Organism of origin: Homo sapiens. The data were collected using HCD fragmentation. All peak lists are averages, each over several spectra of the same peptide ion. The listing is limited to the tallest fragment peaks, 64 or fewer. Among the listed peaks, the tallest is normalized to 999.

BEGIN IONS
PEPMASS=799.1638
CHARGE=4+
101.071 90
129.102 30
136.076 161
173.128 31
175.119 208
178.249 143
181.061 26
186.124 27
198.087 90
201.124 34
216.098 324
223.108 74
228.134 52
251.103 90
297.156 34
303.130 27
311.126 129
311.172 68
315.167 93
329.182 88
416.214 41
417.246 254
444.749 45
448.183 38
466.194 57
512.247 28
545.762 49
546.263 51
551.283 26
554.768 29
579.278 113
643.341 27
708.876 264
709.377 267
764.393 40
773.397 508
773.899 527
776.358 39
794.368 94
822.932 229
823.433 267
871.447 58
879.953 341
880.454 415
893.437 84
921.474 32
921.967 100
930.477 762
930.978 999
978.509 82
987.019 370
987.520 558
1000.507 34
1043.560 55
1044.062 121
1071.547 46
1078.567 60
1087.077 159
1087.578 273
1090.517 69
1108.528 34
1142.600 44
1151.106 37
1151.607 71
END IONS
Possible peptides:
- YSSQLSQVQSLITNVESQLAEIRSDLER - 0.99
Molecular formula: C135H225N39O50; Monoisotopic mass: 3192.6262 Da; Explained intensity: 94%; Bonds covered: 16 of 27
Peak identities: 930.98 y16++ iso1; 930.48 y16++; 987.52 y17++ iso1; 773.90 y13++ iso1; 773.40 y13++; 880.45 y15++ iso1; 987.02 y17++; 879.95 y15++; 216.10 internal SQ; 1087.58 y19++ iso1; 709.38 y12++ iso1; 823.43 y14++ iso1; 708.88 y12++; 417.25 y3; 822.93 y14++; 175.12 y1; 136.08 imm Y; 1087.08 y19++; 1044.06 y18++ iso1; 579.28 b5; 921.97 y16-NH3++; 794.37 b7; 315.17 internal SQV; 198.09 internal SQ-H2O; 251.10 b2; 101.07 imm Q; 329.18 internal SQL; 893.44 b8; 978.51 y17-NH3++; 223.11 a2; 1151.61 y20++ iso1; 1090.52 b10-H2O; 311.17 internal SQL-H2O; 1078.57 y19-NH3++; 466.19 b4; 1043.56 y18++; 228.13 internal QV; 1071.55 y9-NH3; 444.75 y7++; 1142.60 y20-NH3++; 416.21 internal SSQL; 764.39 y13-H2O++; 776.36 b7-H2O; 448.18 b4-H2O; 1151.11 y20++; 201.12 internal LS; 297.16 internal SQV-H2O; 1108.53 b10; 1000.51 y8-NH3; 921.47 y16-H2O++; 173.13 internal LS-CO; 303.13 internal SSQ; 551.28 a5